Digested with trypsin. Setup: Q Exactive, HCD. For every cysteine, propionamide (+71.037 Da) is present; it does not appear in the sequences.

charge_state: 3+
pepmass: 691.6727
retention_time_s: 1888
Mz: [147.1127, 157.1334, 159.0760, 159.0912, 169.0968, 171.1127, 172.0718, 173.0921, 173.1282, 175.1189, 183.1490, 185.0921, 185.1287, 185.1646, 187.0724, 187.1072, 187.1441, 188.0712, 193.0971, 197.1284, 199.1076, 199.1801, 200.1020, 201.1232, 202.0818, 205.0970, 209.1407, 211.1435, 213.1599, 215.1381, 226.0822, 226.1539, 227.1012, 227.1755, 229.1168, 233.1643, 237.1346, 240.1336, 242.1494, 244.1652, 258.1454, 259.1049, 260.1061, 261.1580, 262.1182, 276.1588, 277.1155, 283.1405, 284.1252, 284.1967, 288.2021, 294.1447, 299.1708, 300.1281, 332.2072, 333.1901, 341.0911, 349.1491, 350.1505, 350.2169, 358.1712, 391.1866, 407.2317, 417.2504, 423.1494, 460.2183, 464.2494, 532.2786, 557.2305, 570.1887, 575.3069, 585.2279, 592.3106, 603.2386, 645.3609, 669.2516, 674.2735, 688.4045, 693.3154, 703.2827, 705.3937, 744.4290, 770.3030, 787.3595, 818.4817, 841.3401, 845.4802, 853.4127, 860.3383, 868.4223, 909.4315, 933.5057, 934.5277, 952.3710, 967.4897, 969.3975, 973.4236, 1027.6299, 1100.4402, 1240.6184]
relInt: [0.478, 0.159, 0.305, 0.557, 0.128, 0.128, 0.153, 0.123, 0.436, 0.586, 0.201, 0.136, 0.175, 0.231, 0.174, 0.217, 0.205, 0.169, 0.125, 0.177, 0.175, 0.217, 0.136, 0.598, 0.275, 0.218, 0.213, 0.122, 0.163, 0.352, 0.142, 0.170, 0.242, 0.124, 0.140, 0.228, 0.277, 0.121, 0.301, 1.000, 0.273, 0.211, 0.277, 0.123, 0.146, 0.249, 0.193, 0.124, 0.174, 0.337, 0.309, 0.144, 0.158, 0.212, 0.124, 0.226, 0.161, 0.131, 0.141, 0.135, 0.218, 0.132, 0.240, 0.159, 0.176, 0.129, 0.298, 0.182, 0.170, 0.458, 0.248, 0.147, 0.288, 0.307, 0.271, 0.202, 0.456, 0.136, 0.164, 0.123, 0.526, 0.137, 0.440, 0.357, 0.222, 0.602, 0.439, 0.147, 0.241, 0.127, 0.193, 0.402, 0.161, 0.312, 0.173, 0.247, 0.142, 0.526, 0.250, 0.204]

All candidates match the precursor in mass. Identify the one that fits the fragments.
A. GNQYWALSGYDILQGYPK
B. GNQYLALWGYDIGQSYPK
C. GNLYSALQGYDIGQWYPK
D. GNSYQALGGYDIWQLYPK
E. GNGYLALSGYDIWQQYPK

The answer is A, GNQYWALSGYDILQGYPK. Matching b and y ions: 11 for A, 5 for B, 4 for C, 5 for D and 5 for E.

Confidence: high, 99%
Assigned peaks:
mz,ion
147.1127,y1+
244.1652,y2+
407.2317,y3+
464.2494,y4+
592.3106,y5+
705.3937,y6+
818.4817,y7+
933.5057,y8+
1240.6184,y11+
172.0718,b2+
300.1281,b3+
226.1539,y2-H2O+
703.2827,b6-NH3+
159.0912,immonium W